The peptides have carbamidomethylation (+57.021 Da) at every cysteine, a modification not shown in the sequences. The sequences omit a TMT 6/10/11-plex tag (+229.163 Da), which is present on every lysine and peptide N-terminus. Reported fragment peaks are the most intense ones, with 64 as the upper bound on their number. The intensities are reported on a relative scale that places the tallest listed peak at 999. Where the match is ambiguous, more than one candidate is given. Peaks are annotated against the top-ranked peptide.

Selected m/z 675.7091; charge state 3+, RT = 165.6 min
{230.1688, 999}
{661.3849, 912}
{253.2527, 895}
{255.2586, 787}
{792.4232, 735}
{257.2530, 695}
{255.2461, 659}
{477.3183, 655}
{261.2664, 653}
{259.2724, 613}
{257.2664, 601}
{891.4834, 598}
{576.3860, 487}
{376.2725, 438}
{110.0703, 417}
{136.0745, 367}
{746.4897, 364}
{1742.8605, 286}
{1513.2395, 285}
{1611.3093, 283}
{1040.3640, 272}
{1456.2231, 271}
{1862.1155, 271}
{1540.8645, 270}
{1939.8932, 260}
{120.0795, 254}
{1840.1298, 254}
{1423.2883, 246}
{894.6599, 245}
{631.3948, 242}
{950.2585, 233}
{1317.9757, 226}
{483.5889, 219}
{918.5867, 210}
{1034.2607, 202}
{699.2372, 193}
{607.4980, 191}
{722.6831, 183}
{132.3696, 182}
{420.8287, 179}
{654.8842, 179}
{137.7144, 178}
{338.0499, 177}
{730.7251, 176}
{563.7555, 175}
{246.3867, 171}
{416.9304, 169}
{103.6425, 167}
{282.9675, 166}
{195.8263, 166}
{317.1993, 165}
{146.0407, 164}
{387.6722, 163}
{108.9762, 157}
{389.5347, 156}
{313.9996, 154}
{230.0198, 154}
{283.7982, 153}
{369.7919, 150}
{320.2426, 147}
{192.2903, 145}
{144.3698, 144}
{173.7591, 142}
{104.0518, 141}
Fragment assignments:
104.0518: imm(M)
120.0795: imm(F)
230.1688: tag ion
376.2725: y1
477.3183: y2
576.3860: y3
661.3849: b4
746.4897: y5
792.4232: b5
891.4834: b6
Top candidate: FLGNMVCVEGIVTK
Est. probability: 0.99
Modified residues: only the fixed ones | Elemental formula: C85[13C]8H155N19[15N]2O24S2 | Taxon: Mytilus galloprovincialis | Measured neutral mass: 2024.105 Da

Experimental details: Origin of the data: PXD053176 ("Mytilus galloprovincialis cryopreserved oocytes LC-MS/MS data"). Taxon: Mytilus galloprovincialis. enzyme=trypsin. Tandem mass spectra were obtained on LTQ Orbitrap Elite.